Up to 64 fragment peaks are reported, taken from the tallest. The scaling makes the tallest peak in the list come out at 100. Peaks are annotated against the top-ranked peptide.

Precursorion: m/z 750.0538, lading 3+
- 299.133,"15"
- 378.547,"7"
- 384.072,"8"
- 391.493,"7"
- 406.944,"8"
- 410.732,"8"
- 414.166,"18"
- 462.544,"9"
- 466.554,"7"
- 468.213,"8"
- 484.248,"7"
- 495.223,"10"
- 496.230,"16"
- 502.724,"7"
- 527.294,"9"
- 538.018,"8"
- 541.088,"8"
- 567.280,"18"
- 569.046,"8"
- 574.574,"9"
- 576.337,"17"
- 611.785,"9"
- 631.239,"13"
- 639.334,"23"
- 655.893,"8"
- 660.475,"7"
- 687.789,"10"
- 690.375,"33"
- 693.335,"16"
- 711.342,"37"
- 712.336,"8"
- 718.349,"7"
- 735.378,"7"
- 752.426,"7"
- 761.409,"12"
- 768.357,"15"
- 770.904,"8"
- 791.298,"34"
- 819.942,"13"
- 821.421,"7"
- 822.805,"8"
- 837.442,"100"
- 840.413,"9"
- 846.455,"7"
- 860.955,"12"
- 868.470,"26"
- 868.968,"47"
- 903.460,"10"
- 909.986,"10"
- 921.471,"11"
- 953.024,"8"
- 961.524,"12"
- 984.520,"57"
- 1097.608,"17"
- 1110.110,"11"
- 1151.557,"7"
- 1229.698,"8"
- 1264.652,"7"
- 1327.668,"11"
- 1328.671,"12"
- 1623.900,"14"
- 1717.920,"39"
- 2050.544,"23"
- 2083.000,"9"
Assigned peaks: 414.166 [b3], 484.248 [y8-NH3^2], 495.223 [b4-H2O], 576.337 [y5], 639.334 [int(PTPLTE)], 690.375 [y6], 693.335 [b6-H2O], 711.342 [b6], 819.942 [y14^2], 837.442 [y7], 868.470 [y15^2], 868.968 [y15^2+i], 903.460 [b8-H2O], 921.471 [b8], 961.524 [y17^2], 984.520 [y8], 1097.608 [y9], 1151.557 [b10], 1264.652 [b11], 1327.668 [y11], 1328.671 [y11+i], 1717.920 [y15-H2O]
Rank 1: YYSVPTPLTELFFNTTINK [near certain, 99%]
Modified residues: none; Explained intensity: 55%; Backbone bonds with an ion: 11 of 18; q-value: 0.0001; Taxon: Flavobacterium johnsoniae; Neutral mass: 2247.140 Da

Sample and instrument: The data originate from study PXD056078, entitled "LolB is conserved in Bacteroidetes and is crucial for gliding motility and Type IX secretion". Sample organism: Flavobacterium johnsoniae. Proteins were digested with trypsin. For these measurements the instrument was timsTOF Pro.